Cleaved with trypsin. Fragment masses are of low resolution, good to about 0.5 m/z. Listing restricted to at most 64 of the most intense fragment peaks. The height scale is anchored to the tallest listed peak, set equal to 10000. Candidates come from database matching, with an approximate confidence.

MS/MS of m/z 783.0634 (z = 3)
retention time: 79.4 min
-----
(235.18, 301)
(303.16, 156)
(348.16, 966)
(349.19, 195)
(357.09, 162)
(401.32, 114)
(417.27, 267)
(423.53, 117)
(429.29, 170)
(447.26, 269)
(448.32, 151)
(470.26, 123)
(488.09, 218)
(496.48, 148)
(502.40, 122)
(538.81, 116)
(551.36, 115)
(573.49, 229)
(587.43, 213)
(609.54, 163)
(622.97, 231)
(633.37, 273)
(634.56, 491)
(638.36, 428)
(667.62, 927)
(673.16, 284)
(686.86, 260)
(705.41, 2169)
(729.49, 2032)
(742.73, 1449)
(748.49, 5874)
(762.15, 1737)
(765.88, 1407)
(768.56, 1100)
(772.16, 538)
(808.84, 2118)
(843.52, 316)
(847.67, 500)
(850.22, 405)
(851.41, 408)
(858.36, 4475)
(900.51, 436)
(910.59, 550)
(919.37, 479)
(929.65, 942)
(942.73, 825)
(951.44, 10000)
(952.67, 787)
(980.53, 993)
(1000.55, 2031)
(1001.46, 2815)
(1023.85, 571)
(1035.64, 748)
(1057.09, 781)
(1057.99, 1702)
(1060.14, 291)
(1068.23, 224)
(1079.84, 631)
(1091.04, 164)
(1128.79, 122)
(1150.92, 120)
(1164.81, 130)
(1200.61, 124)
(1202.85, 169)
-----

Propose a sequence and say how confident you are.
SFLVWVNEEDHLRVISM[+15.9949]EK
Probability correct: 0.99

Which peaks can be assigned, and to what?
951.44 -> y15 2+, 748.49 -> y18-H2O 3+ or y18-NH3 3+, 858.36 -> y14 2+, 705.41 -> y6-NH3 or y17 3+, 808.84 -> y13 2+, 1000.55 -> y16 2+, 742.73 -> y12-H2O 2+ or y12-NH3 2+, 348.16 -> b3, 667.62 -> y16 3+, 1057.09 -> y17 2+, 910.59 -> b15-H2O 2+, 634.56 -> y15 3+, 919.37 -> b15 2+, 235.18 -> b2, 633.37 -> b5, 447.26 -> b4, 686.86 -> y11 2+